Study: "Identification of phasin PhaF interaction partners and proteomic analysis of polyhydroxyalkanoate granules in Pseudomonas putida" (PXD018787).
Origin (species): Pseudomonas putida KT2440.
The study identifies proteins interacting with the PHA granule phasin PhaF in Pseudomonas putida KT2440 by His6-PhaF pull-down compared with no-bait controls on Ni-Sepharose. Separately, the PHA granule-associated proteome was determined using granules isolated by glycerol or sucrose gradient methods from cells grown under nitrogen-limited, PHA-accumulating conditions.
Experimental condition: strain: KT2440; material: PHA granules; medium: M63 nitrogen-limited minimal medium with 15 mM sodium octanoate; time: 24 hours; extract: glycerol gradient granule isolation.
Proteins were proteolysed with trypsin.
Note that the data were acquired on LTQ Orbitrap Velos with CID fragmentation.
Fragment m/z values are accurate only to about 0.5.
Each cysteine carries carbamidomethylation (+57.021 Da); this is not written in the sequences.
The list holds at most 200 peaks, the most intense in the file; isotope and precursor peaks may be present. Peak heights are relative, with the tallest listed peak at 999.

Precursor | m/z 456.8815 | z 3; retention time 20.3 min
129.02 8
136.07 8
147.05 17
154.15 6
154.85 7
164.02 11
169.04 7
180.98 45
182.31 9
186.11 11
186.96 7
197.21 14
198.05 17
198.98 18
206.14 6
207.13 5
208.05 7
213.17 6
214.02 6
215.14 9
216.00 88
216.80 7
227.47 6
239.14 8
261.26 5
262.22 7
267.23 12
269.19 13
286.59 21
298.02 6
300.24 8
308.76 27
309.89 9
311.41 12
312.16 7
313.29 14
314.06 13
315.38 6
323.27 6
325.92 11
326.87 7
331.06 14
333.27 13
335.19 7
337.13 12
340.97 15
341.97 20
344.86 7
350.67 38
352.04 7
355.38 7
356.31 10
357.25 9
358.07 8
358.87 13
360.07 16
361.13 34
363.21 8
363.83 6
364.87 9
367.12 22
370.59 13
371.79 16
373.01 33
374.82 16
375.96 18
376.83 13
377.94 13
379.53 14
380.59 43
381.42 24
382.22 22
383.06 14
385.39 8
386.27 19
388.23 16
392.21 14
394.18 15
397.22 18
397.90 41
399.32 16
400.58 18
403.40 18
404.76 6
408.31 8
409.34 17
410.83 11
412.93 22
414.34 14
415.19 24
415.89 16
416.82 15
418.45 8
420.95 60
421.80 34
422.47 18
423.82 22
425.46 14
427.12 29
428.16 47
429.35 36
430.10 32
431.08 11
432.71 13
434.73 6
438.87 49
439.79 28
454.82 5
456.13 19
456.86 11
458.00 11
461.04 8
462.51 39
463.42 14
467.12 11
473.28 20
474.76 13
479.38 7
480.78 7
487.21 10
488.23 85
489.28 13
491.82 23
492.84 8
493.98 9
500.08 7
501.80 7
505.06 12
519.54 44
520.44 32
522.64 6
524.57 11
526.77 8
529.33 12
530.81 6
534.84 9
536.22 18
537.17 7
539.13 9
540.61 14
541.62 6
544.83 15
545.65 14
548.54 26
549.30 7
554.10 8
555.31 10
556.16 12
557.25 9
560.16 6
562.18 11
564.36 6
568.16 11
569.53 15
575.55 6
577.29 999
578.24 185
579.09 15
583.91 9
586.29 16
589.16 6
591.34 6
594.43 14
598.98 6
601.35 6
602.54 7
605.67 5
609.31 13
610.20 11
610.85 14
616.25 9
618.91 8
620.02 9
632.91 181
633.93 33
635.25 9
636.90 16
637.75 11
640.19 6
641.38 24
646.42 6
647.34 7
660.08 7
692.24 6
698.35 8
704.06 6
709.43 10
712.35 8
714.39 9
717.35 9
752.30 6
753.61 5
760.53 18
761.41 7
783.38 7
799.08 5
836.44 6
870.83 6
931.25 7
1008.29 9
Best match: not identified